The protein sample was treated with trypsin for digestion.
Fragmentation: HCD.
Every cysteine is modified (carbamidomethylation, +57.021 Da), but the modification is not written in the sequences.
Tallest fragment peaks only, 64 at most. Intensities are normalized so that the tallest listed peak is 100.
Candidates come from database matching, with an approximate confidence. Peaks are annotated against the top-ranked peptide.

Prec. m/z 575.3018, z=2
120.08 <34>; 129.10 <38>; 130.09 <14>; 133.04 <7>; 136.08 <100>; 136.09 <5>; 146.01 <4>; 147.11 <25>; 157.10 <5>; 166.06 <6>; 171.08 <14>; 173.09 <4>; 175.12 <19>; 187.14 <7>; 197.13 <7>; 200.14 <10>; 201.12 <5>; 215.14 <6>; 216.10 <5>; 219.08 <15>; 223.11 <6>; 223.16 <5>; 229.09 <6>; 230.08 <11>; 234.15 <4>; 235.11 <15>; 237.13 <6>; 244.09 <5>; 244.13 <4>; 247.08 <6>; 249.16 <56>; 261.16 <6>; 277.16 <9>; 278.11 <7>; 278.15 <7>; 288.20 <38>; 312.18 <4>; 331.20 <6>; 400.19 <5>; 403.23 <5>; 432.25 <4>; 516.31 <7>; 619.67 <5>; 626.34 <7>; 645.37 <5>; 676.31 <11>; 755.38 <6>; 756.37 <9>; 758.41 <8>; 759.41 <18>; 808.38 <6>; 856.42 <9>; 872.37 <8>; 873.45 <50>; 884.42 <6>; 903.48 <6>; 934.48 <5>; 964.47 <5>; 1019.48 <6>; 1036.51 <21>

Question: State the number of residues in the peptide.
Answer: 9 residues long.

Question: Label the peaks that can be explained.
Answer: 136.08: imm(Y); 249.16: a2; 873.45: y7; 288.20: y2; 1036.51: y8; 175.12: y1; 759.41: y6; 856.42: y7-NH3; 277.16: b2; 516.31: y4; 278.11: internal YN; 229.09: internal NN; 1019.48: y8-NH3; 403.23: y3; 645.37: y5; 216.10: internal NE-CO; 244.09: internal NE

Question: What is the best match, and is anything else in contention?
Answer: IYNNEIDIR - 99%

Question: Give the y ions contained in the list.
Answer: y1, y2, y3, y4, y5, y6, y7 and y8.

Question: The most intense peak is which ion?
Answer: m/z 136.08 is assigned as imm(Y), that is, the immonium ion of tyrosine.